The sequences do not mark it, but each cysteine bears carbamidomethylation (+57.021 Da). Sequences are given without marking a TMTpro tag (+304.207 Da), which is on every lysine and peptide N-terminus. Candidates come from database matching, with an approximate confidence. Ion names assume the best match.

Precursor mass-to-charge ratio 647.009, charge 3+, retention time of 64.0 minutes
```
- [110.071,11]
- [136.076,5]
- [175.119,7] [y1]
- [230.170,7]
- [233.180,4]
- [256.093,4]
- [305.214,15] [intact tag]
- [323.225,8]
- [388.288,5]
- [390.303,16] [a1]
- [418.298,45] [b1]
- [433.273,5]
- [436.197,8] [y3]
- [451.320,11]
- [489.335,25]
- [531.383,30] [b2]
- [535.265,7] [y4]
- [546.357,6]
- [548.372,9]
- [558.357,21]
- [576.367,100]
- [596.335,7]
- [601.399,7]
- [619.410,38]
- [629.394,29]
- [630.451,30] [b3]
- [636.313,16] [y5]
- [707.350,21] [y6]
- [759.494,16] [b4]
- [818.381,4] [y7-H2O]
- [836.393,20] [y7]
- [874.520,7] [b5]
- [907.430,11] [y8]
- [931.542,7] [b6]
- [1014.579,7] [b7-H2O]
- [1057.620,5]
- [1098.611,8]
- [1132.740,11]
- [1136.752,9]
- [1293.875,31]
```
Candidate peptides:
1. LLVEDGTAEATVTCR (firm)
Modified residues: only the fixed ones
Formula: C75[13C]7H140N20[15N]2O29S
Theoretical neutral mass: 1938.0053 Da
Bond coverage: 13 of 14
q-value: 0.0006

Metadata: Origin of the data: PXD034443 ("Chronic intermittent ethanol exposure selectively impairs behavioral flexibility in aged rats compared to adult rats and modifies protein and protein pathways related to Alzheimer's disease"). Source species: Rattus norvegicus. The sample: material: hippocampus; time: aged (70 weeks old at start); tmt mix: ethanol gavage and water gavage rats; fraction: 19. The proteins underwent trypsin digestion. MS used: Q Exactive HF.